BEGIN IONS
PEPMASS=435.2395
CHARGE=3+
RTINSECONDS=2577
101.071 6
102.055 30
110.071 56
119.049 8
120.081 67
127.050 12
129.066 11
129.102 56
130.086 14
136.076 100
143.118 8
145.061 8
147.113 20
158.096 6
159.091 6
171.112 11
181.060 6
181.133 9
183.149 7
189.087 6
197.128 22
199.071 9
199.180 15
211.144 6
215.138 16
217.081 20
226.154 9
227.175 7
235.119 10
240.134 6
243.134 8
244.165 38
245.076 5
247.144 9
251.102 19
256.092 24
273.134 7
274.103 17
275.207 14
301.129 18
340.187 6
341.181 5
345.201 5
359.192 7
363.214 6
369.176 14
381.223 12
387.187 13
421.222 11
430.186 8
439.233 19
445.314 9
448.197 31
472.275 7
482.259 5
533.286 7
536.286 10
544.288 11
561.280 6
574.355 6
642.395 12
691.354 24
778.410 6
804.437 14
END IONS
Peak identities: y1 +K at 147.113, y2 +P at 244.165, y3 +H at 381.223, y4 +Y at 544.288, y5 +F at 691.354, y6 +L at 804.437, b2 +LG at 171.112, b4 +SE at 387.187, y1-18 at 129.102, y1-17 at 130.086, y2-18 at 226.154, y3-18 at 363.214, b3-18 at 240.134, b4-18 at 369.176, b5-18 at 482.259, a2 at 143.118, a4 at 359.192, internal GS-18 at 127.050, internal GS at 145.061, internal SE-28 at 189.087, internal SE-18 at 199.071, internal IL-28 at 199.180, internal EI-28 at 215.138, internal SE at 217.081, internal IL at 227.175, internal HP at 235.119, internal EI at 243.134, internal GSE-18 at 256.092, internal YH-28 at 273.134, internal GSE at 274.103, internal YH at 301.129, internal FYH at 448.197, internal LFYH at 561.280, immonium E at 102.055, immonium H at 110.071, immonium F at 120.081, immonium Y at 136.076
Best match: LGSEILFYHPK
Certainty: 0.99
Formula: C63H94N14O16 | Monoisotopic mass: 1302.6972 Da | Mass error: -0.4 ppm | Matched intensity: 75% | Bonds covered: 8 of 10 | Species: Homo sapiens | Precursor neutral mass: 1302.697 Da

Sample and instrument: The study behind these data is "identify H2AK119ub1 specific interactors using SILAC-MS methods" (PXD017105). Derived from Homo sapiens. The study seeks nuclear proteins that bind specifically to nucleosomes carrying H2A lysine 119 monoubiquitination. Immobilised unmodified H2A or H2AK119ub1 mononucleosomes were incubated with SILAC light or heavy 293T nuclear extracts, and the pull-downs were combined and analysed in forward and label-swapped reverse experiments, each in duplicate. Sample details: strain: HEK293T; material: nuclear extract pull-down; extract: mononucleosome pull-down, in-gel digest; bait: H2AK119ub1 mononucleosome and unmodified H2A mononucleosome mixed. For digestion, trypsin was used. The instrument in this experiment was Q Exactive; ions were fragmented by HCD.